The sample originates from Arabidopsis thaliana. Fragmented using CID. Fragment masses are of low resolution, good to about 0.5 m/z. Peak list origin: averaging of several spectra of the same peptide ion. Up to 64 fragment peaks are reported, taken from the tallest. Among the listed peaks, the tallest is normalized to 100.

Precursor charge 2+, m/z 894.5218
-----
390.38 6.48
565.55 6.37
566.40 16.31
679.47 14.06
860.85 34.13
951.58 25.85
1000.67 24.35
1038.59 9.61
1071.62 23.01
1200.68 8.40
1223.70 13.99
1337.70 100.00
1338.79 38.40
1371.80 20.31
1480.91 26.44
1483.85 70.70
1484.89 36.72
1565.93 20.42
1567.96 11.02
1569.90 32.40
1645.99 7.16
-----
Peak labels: y2 +DK(itraq8) 566.40 | y3 +I 679.47 | y6 +YSA 1000.67 | y7 +A 1071.62 | y8 +E 1200.68 | b6 951.58 | b7 +S 1038.59 | b10 +AID 1337.70 | a1 390.38 | b10 M+1 1338.79
Likeliest peptide: (itraq8)-LIGEAYSAIDK(itraq8) (secure, 99%)
Monoisotopic mass: 1787.0290 Da
Matched intensity: 49%
Bonds covered: 8 of 10
Protein match: Small ribosomal subunit protein bS20c (RPS20, Q9ASV6)
Protein positions: 142-152
Organism: Arabidopsis thaliana